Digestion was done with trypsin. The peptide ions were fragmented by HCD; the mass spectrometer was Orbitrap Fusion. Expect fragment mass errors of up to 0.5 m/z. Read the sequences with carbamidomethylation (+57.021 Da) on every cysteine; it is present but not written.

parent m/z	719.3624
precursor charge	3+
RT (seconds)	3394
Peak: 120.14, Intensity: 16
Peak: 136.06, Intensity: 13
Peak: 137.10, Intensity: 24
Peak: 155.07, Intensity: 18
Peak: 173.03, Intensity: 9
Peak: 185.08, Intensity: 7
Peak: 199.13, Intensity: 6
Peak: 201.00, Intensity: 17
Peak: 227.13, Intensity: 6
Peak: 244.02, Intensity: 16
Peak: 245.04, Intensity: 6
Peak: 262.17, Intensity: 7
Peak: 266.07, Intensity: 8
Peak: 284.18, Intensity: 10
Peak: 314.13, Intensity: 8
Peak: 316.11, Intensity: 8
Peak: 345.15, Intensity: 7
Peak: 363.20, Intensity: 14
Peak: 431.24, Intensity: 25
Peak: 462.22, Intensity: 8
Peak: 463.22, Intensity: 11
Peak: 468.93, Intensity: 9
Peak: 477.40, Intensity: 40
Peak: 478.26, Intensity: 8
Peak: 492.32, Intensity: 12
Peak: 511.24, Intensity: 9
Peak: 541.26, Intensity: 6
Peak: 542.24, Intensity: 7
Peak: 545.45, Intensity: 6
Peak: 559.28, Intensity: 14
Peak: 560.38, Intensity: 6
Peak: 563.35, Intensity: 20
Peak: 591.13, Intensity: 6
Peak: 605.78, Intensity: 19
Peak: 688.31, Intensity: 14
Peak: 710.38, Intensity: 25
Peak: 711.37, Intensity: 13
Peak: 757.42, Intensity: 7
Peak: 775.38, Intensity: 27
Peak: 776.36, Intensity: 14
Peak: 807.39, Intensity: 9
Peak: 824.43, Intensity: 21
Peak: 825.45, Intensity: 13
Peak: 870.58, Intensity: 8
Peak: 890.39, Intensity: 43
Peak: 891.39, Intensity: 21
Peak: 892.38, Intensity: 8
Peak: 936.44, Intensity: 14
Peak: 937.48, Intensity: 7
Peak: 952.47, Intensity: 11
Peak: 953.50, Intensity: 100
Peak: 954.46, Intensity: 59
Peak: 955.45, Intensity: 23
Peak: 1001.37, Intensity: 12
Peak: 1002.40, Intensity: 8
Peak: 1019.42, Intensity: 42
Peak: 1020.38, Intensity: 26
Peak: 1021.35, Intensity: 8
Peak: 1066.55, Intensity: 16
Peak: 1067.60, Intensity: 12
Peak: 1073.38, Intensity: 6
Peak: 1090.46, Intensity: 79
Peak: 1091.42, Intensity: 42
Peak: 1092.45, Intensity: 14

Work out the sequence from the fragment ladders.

The uncharged mass of the precursor at m/z 719.3624 (3+) is 2155.065 Da.

From a start of water plus a proton (19.018), the y ions read from the C-terminal end:
y(n) 155.07: +136.05 = a gap, left open
y(n) 284.18: +129.11 = E
y(n) 431.24: +147.06 = F
y(n) 559.28: +128.04 = K/Q
y(n) 688.31: +129.03 = E
y(n) 775.38: +87.07 = S
y(n) 890.39: +115.01 = D
y(n) 1019.42: +129.03 = E
y(n) 1090.46: +71.04 = A
From the final y ion to the full peptide (MH+): 1065.61 = a gap, left open

b ladder (N-terminus first), start = proton (1.007):
b(n) 363.20: +362.19 = a gap, left open
b(n) 492.32: +129.12 = E
b(n) 563.35: +71.03 = A
b(n) 710.38: +147.03 = F
b(n) 824.43: +114.05 = N
b(n) 953.50: +129.07 = E
b(n) 1066.55: +113.05 = L/I

What the steps support is (362.19 Da)EAFNELAEDSE(K/Q)FE(136.05 Da); they leave the rest open. Each L may be isoleucine.

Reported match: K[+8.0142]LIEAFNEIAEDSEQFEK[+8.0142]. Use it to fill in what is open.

K[+8.0142]LI weighs 362.277, for the gap of 362.19.
K[+8.0142] weighs 136.109, for the gap of 136.05.
The peptide's calculated mass is 2155.066 Da.

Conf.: confident, 99%
Labelled peaks: {"155.07": "y1", "284.18": "y2", "431.24": "y3", "559.28": "y4", "688.31": "y5", "775.38": "y6", "890.39": "y7", "1019.42": "y8", "1090.46": "y9", "363.20": "b3", "492.32": "b4", "563.35": "b5", "710.38": "b6", "824.43": "b7", "953.50": "b8", "477.40": "b8 2+", "1066.55": "b9", "137.10": "y1-H2O", "266.07": "y2-H2O", "541.26": "y4-H2O", "542.24": "y4-NH3", "757.42": "y6-H2O", "1073.38": "y9-NH3", "807.39": "b7-NH3", "936.44": "b8-NH3", "1001.37": "y8-H2O or b17 2+", "120.14": "immonium F", "711.37": "b6 isotope", "776.36": "y6 isotope", "825.45": "b7 isotope", "891.39": "y7 isotope", "937.48": "b8-NH3 isotope", "954.46": "b8 isotope", "1020.38": "y8 isotope", "1067.60": "b9 isotope", "1091.42": "y9 isotope"}